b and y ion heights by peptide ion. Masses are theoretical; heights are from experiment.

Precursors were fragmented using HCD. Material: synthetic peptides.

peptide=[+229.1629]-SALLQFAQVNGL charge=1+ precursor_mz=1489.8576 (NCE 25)
[317.202]=3 b1 / [388.239]=6 b2 /
[501.323]=16 b3 / [614.407]=31 b4 /
[742.466]=57 b5 / [876.457]=5 y8 /
[889.534]=56 b6 / [960.572]=64 b7 /
[989.541]=3 y9 / [1088.630]=81 b8 /
[1187.699]=100 b9 / [1301.741]=32 b10 /
[1358.763]=12 b11

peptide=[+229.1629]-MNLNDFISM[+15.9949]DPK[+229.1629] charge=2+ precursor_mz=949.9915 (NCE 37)
[361.211]=10 b1 / [376.276]=8 y1 /
[473.328]=100 y2 / [475.254]=11 b2 /
[588.338]=7 b3 / [702.381]=5 b4 /
[817.408]=25 b5 / [822.423]=1 y5 /
[964.476]=11 b6 / [1077.560]=7 b7 /
[1164.592]=3 b8 / [1426.654]=2 b10

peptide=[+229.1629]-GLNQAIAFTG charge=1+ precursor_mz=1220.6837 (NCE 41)
[177.087]=1 y2 / [287.192]=45 b1 /
[400.276]=31 b2 / [514.319]=72 b3 /
[642.377]=100 b4 / [713.414]=49 b5 /
[826.498]=10 b6 / [897.536]=2 b7

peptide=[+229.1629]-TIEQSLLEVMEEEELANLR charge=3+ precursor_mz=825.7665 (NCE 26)
[175.119]=30 y1 / [288.203]=32 y2 /
[331.218]=3 b1 / [402.246]=91 y3 /
[444.302]=7 b2 / [473.283]=97 y4 /
[573.345]=16 b3 / [586.367]=48 y5 /
[617.293]=9 y10(2+) / [666.827]=4 y11(2+) /
[701.403]=17 b4 / [715.410]=48 y6 /
[788.435]=33 b5 / [844.452]=57 y7 /
[901.519]=100 b6 / [973.495]=74 y8 /
[1014.603]=49 b7 / [1102.537]=88 y9 /
[1143.646]=90 b8 / [1233.578]=88 y10 /
[1242.714]=81 b9 / [1332.646]=28 y11 /
[1373.755]=29 b10 / [1461.689]=20 y12 /
[1502.797]=13 b11 / [1574.773]=6 y13 /
[1631.840]=3 b12